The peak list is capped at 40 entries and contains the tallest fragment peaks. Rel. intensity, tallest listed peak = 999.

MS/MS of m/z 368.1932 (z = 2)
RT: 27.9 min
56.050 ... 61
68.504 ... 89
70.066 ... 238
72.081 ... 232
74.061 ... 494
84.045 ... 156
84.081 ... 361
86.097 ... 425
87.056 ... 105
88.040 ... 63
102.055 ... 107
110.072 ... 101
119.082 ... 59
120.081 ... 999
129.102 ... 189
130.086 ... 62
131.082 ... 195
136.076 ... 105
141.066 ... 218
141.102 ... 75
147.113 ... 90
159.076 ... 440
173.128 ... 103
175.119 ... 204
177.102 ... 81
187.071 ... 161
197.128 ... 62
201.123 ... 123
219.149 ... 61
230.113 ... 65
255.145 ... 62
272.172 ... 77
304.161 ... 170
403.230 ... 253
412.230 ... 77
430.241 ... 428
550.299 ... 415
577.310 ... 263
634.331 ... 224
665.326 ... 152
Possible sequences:
  TGFGTPR (99%)
Matched intensity: 50%; Cleavages seen: 5 of 6; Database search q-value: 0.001
Peak annotations:
70.066  immonium P
74.061  a1
120.081  immonium F
131.082  a2
141.066  b2-18
159.076  b2
175.119  y1
255.145  y2-17
272.172  y2
412.230  y4-18
430.241  y4
577.310  y5
634.331  y6

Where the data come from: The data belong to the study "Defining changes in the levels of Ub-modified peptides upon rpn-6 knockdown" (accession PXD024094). Sample origin: Caenorhabditis elegans. Sample details: material: whole worms; genotype: wild type; time: day 5 of adulthood; extract: diGly (K-ε-GG) peptide enrichment; treatment: vector RNAi (control). Proteolysis was carried out with trypsin. Setup: Q Exactive HF, HCD.